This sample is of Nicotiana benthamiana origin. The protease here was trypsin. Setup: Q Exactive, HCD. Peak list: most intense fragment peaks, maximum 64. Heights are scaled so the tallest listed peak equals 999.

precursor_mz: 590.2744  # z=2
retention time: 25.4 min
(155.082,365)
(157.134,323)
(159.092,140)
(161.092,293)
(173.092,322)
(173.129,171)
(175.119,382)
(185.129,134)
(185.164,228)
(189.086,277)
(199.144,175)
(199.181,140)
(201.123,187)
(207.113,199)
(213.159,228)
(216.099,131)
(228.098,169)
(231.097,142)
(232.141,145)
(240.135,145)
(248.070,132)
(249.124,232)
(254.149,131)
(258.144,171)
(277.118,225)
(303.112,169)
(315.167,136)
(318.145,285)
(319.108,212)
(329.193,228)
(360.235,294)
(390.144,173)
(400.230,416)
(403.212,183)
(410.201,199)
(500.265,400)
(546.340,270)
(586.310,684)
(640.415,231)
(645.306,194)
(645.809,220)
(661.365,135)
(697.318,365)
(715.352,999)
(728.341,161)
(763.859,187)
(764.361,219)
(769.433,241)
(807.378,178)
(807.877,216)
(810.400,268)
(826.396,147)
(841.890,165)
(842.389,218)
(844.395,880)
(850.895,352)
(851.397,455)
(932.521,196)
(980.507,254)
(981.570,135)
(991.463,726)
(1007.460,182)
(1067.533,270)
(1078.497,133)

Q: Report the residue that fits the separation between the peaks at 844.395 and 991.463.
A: Subtraction gives 147.068, which matches the residue mass of phenylalanine (F) (147.068).

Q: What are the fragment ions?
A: 155.082 is y2-H2O | 159.092 is imm. W | 161.092 is a2 | 173.092 is y2 | 189.086 is b2 | 318.145 is b3-H2O | 329.193 is y3 | 400.230 is y4 | 586.310 is y5 | 715.352 is y6 | 844.395 is y7 | 991.463 is y8 | 1007.460 is b8 | 1078.497 is y9

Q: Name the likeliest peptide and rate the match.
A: TSFEEWARPG
Posterior probability: 0.99

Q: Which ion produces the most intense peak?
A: It is y6 at m/z 715.352: the last 6 residues (EWARPG), charge 1+.

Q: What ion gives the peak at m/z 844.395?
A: The peak at m/z 844.395 is assigned to y7, which represents the last 7 residues (EEWARPG), charge 1+.